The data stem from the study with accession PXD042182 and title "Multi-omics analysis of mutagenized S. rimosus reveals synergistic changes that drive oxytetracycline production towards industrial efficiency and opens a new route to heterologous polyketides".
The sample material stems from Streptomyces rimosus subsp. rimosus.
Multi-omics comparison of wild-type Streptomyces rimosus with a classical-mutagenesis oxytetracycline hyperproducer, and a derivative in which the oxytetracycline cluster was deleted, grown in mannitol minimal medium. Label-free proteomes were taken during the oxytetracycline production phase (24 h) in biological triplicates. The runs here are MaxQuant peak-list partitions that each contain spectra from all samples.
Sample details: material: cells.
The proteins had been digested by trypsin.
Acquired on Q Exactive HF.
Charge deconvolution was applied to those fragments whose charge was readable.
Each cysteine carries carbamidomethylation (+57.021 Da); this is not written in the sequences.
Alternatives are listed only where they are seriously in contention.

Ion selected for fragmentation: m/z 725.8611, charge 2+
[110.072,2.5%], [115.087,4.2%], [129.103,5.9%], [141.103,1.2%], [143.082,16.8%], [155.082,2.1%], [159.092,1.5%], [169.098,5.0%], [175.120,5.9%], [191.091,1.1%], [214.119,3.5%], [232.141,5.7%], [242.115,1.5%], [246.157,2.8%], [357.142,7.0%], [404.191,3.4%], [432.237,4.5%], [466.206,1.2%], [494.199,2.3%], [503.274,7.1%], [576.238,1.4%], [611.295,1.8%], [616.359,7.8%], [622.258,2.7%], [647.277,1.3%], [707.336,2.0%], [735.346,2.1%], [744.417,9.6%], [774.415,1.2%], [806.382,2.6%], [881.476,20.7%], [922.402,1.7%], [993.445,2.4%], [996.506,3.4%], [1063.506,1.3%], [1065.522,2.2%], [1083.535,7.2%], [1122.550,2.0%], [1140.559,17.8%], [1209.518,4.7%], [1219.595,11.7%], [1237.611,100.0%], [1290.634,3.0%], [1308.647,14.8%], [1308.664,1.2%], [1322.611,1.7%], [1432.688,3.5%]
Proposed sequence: AAAPGSDHQLAWAR 99%
Mods: none
Molecular formula: C63H95N21O19
Monoisotopic mass: 1449.7113 Da
Precursor mass error: -2.5 ppm
Matched intensity: 85%
Cleavages seen: 12 of 13
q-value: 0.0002
Organism: Streptomyces rimosus
Precursor neutral mass: 1449.708 Da
Order not shown by the fragments: none
Fragment annotation:
m/z 110.072: immonium H
m/z 115.087: a2
m/z 141.103: int. AP-CO
m/z 143.082: b2
m/z 155.082: int. PG
m/z 159.092: immonium W
m/z 169.098: int. AP
m/z 175.120: y1
m/z 214.119: b3
m/z 242.115: int. PGS
m/z 246.157: y2
m/z 357.142: int. PGSD
m/z 432.237: y3
m/z 494.199: int. PGSDH
m/z 503.274: y4
m/z 616.359: y5
m/z 622.258: int. PGSDHQ
m/z 744.417: y6
m/z 881.476: y7
m/z 996.506: y8
m/z 1065.522: y9-H2O
m/z 1083.535: y9
m/z 1122.550: y10-H2O
m/z 1140.559: y10
m/z 1219.595: y11-H2O
m/z 1237.611: y11
m/z 1290.634: y12-H2O
m/z 1308.647: y12